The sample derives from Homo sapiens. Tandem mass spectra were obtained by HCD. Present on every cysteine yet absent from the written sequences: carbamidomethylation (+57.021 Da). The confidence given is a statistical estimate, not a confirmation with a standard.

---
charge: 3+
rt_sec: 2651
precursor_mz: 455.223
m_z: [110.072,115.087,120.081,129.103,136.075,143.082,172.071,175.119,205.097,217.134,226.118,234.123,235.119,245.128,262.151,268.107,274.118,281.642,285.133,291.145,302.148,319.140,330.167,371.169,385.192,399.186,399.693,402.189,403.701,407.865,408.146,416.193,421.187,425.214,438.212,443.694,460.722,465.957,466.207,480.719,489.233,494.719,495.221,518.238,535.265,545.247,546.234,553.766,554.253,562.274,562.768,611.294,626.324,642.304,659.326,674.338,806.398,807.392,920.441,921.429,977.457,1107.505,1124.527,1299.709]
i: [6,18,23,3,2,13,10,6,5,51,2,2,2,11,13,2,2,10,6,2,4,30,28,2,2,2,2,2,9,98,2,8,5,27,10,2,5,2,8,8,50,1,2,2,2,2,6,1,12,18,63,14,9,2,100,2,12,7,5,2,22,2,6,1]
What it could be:
1. AAPFGNFPHYSR (firm, 99%)
PTMs: none
Molecular formula: C64H86N18O16
Monoisotopic mass: 1362.6469 Da
Source protein: RNA 5'-monophosphate methyltransferase (BCDIN3D, Q7Z5W3)
Residues: 28-39
Organism: Homo sapiens
Neutral mass: 1362.647 Da
Order taken from the database: none
Peak identities:
659.326,y5
407.865,y10 3+
562.768,y9 2+
489.233,y8 2+
319.140,int FGN
330.167,y5 2+
425.214,y3
120.081,imm. F
977.457,y8
115.087,a2
562.274,y4
611.294,y10 2+
262.151,y2
143.082,b2
806.398,y6
554.253,y9-NH3 2+
245.128,y2-NH3
281.642,y4 2+
172.071,int GN
403.701,y6 2+
466.207,int FGNF
416.193,int PFGN
480.719,y8-NH3 2+
1124.527,y9
110.072,imm. H
175.119,y1
920.441,y7
205.097,int FG
460.722,y7 2+
302.148,int PFG
235.119,int PH
921.429,b9-H2O
136.075,imm. Y
642.304,y5-NH3
545.247,y4-NH3
1107.505,y9-NH3
553.766,y9-H2O 2+